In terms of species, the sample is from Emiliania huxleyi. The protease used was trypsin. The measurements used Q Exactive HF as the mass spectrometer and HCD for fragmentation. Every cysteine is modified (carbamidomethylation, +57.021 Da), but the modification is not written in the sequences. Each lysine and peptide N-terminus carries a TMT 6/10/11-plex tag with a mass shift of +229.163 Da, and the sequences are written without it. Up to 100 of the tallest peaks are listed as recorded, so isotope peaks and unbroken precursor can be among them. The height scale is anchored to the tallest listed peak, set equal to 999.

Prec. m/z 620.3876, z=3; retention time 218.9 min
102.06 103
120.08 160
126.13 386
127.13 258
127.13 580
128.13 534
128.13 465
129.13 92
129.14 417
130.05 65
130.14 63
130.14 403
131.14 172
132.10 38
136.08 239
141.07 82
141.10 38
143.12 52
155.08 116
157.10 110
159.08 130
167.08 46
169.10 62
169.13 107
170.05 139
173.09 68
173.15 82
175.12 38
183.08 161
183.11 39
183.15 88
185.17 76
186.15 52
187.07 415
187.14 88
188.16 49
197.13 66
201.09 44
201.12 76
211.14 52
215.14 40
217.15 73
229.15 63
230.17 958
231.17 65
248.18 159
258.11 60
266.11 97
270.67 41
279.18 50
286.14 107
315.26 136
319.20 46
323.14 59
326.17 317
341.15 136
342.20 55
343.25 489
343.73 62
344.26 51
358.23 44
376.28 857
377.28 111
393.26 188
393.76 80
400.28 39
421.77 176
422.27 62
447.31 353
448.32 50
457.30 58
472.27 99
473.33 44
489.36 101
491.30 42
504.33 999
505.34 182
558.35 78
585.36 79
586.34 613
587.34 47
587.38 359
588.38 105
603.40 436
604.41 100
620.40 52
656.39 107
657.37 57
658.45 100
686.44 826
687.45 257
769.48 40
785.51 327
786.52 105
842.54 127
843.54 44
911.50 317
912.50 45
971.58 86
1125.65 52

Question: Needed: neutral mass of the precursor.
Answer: Neutral mass = 3 × (m/z − 1.00728) = 1858.141 Da.

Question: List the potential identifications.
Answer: LPFVVGEATLVGAK (prob. 99%)

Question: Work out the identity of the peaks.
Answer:
m/z 376.28: y1
m/z 447.31: y2
m/z 504.33: y3
m/z 603.40: y4
m/z 343.25: b1
m/z 587.38: b3
m/z 686.44: b4
m/z 785.51: b5
m/z 842.54: b6
m/z 971.58: b7
m/z 1125.65: b9-H2O
m/z 315.26: a1
m/z 658.45: a4
m/z 258.11: GEA internal
m/z 286.14: VGE internal
m/z 102.06: E immonium
m/z 120.08: F immonium
m/z 230.17: cleaved tag
m/z 126.13: tag reporter
m/z 127.13: tag reporter
m/z 127.13: tag reporter
m/z 128.13: tag reporter
m/z 128.13: tag reporter
m/z 129.13: tag reporter
m/z 129.14: tag reporter
m/z 130.14: tag reporter
m/z 130.14: tag reporter
m/z 131.14: tag reporter
m/z 231.17: cleaved tag 13C
m/z 344.26: b1 13C
m/z 377.28: y1 13C
m/z 448.32: y2 13C
m/z 505.34: y3 13C
m/z 588.38: b3 13C
m/z 604.41: y4 13C
m/z 687.45: b4 13C
m/z 786.52: b5 13C
m/z 843.54: b6 13C